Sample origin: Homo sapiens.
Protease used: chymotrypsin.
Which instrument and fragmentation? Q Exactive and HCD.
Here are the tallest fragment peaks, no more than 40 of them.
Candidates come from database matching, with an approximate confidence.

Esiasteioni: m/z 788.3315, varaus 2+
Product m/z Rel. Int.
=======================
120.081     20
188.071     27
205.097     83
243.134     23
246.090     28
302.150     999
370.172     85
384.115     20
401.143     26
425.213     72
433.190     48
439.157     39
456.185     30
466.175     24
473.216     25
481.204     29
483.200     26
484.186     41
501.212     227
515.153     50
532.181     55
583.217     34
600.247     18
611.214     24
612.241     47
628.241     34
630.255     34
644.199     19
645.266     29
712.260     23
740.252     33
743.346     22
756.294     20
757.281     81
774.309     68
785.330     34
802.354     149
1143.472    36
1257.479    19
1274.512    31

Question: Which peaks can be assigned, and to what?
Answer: y1 205.097, y2 302.150, y3 433.190, y7 802.354, b4 401.143, b5 532.181, b6 645.266, b7 774.309, b11 1143.472, b12 1274.512, y7-17 785.330, b4-17 384.115, b5-17 515.153, b6-17 628.241, b7-18 756.294, b7-17 757.281, b12-17 1257.479, LE internal 243.134, NM internal 246.090, PSAN internal 370.172, PSANM internal 501.212

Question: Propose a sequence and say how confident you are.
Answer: NGDNMLEPSANMPW (0.99)

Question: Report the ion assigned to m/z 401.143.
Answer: The peak at m/z 401.143 comes from b4, that is, the first 4 residues (NGDN), charge 1+.

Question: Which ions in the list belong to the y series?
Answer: y1, y2, y3 and y7.

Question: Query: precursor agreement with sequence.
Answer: A theoretical m/z of 788.3320 puts the error at -0.6 ppm.

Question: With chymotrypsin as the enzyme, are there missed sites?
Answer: 1, after L6.